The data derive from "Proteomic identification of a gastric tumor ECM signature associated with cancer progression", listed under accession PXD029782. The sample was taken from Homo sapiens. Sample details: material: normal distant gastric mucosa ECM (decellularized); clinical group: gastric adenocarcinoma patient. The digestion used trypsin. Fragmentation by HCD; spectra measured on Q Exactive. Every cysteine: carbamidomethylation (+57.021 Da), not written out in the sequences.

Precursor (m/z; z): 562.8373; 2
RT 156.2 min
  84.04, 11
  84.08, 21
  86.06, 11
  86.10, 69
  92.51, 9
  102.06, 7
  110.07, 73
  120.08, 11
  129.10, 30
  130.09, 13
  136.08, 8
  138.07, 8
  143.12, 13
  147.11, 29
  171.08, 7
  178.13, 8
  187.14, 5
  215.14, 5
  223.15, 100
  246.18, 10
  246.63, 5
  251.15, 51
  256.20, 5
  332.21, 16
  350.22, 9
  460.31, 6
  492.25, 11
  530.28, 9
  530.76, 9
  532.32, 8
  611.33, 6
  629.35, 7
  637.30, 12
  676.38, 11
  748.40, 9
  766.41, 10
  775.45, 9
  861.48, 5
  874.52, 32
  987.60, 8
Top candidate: HIVVSETLVK (0.99)
Chemical formula: C51H89N13O15 | Theoretical neutral mass: 1123.6601 Da | Mass error: -0.1 ppm | Matched intensity: 78% | Bonds covered: 8 of 9 | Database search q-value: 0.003 | Protein match: Collagen alpha-1(XIV) chain (COL14A1, Q05707) | Residues: 1361-1370 | Taxon: Homo sapiens | Measured neutral mass: 1123.660 Da | Peptide ends: one end was not made by the enzyme | Stretches of unproven order: S5-E6
Annotated peaks: imm. E-H2O 84.04 | imm. K-NH3 84.08 | imm. L/I 86.10 | imm. E 102.06 | imm. H 110.07 | y1-H2O 129.10 | y1-NH3 130.09 | y1 147.11 | TL-CO internal 187.14 | TL internal 215.14 | a2 223.15 | y2 246.18 | b2 251.15 | b3-H2O 332.21 | b3 350.22 | y4 460.31 | y6 676.38 | b7-H2O 748.40 | b7 766.41 | y7 775.45 | b8-H2O 861.48 | y8 874.52 | y9 987.60